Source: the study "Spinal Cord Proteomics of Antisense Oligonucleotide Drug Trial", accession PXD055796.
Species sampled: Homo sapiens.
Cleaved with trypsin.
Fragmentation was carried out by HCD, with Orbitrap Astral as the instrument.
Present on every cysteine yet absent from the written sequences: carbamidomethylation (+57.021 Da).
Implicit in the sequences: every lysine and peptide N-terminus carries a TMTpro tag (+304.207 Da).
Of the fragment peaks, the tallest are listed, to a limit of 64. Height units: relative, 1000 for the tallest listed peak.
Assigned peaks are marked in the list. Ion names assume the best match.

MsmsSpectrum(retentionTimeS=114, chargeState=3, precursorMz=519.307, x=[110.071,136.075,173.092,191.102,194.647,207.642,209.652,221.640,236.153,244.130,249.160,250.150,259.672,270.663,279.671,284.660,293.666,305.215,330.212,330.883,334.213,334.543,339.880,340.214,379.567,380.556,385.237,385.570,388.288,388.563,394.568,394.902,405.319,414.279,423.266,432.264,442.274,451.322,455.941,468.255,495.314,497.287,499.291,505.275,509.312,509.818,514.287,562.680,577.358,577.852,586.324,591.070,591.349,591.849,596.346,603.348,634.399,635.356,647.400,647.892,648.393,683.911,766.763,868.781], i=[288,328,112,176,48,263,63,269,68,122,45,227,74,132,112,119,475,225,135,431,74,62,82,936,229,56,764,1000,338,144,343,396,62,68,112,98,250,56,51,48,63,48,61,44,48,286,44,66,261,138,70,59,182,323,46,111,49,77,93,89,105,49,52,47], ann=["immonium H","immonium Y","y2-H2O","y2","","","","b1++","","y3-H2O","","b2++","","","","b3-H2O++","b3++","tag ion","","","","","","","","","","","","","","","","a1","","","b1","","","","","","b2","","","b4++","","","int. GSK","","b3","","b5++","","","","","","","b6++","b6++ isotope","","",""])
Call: HGSKYLATA - very strong, 99%
PTMs: only the fixed ones; Calculated monoisotopic mass: 1554.9015 Da; Intensity explained: 33%; Species: Homo sapiens